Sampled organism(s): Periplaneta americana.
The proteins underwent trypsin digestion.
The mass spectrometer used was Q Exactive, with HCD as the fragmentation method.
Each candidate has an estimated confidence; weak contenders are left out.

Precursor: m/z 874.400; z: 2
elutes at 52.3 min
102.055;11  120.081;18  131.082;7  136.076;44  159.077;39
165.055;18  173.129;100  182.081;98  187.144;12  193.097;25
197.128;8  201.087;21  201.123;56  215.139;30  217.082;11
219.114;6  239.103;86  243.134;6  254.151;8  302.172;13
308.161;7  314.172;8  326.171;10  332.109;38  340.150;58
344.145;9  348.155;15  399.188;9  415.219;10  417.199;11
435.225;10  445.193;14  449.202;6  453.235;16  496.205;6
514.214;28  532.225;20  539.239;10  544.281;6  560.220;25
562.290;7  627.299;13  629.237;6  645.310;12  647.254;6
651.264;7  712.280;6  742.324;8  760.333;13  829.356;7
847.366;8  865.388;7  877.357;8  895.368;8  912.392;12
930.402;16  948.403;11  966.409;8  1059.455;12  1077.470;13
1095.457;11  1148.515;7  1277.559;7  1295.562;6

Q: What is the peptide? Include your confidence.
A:
* SITDDLDSTFAELTGY (confidence 99%)

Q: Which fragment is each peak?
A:
102.055	imm(E)
120.081	imm(F)
131.082	int TG-CO
136.076	imm(Y)
159.077	int TG
173.129	a2
182.081	y1
187.144	int IT-CO
197.128	int IT-H2O
201.087	int AE
201.123	b2
215.139	int IT
217.082	int TD
219.114	int FA
239.103	y2
243.134	int EL
302.172	b3
314.172	int AEL
332.109	int TDD
340.150	y3
344.145	int DDL
348.155	int FAE
399.188	b4-H2O
415.219	int AELT
417.199	b4
435.225	y4-H2O
445.193	int ITDD
449.202	int TFAE
453.235	y4
514.214	b5-H2O
532.225	b5
627.299	b6-H2O
645.310	b6
742.324	b7-H2O
760.333	b7
829.356	b8-H2O
847.366	b8
865.388	precursor-H2O²⁺
930.402	b9-H2O
1077.470	b10-H2O
1148.515	b11-H2O
1277.559	b12-H2O
1295.562	b12